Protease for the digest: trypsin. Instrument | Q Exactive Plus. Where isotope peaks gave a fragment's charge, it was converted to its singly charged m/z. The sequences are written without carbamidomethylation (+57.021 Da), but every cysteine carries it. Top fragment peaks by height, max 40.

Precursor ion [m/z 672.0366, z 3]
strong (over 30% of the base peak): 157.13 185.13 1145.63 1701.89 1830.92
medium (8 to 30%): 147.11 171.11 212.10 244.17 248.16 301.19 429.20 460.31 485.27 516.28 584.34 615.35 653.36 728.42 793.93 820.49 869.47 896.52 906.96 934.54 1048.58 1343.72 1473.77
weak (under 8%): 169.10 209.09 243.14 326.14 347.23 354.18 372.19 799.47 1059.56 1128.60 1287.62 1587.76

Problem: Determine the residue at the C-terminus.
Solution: K, that is, lysine.

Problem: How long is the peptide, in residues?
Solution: 18 residues.

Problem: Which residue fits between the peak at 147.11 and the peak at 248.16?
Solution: The peaks are 101.05 apart, matching threonine (T) with residue mass 101.05.

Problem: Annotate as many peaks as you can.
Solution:
- 147.11: y1
- 243.14: b2
- 248.16: y2
- 326.14: internal-PNN
- 347.23: y3
- 354.18: b3-H2O
- 372.19: b3
- 460.31: y4
- 485.27: b4
- 516.28: y9-NH3++
- 584.34: b5
- 653.36: b6-H2O
- 820.49: y7
- 869.47: b8
- 934.54: y8
- 1048.58: y9
- 1128.60: y10-NH3
- 1145.63: y10
- 1343.72: y12

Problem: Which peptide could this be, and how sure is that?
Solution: NKELVSPTPNNFNVLVTK - 0.99